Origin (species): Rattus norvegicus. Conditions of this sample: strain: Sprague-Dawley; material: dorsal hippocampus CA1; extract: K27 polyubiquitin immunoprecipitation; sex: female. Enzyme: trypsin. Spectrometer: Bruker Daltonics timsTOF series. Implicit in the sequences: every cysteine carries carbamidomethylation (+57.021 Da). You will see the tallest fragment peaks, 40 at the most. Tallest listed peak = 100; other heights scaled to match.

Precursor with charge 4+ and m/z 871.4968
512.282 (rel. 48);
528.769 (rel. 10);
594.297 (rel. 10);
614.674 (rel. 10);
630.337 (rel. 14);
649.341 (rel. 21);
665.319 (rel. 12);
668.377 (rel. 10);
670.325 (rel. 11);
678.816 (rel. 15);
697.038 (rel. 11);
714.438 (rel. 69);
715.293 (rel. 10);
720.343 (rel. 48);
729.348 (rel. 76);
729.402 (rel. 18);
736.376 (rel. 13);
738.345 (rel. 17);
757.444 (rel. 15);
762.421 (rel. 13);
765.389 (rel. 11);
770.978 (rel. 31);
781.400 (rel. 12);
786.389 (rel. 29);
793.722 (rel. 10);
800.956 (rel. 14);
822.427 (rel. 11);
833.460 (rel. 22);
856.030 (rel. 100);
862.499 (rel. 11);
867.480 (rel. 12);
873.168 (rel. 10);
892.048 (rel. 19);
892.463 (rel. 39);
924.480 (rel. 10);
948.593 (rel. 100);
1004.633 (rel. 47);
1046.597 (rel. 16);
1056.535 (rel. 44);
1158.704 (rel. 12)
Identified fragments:
* 512.282 = y5
* 649.341 = y6 +H
* 762.421 = y7 +I
* 833.460 = y8 +A
* 1158.704 = y11 +LVL
* 714.438 = y14 2+ +GVI
* 770.978 = y15 2+ +L
* 856.030 = y17 2+ +AV
* 1004.633 = y20 2+ +IIA
* 630.337 = b6
* 729.402 = b7 +V
* 892.463 = b8 +Y
* 738.345 = b13 2+
* 678.816 = b12-H2O 2+
* 729.348 = b13-H2O 2+
* 786.389 = b14-NH3 2+
Hits:
* LGTRAMVYYMSTTIIAAVLGVILVLAIHPGNPK, fairly high, 90%
PTMs: none
Mass error: +0.7 ppm
Cleavages seen: 12 of 32
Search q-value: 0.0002
Residues whose order the peaks leave open: L1-M6, Y9-T13, I14-A16, A17-V18, G20-I22, L23-L25, P29-K33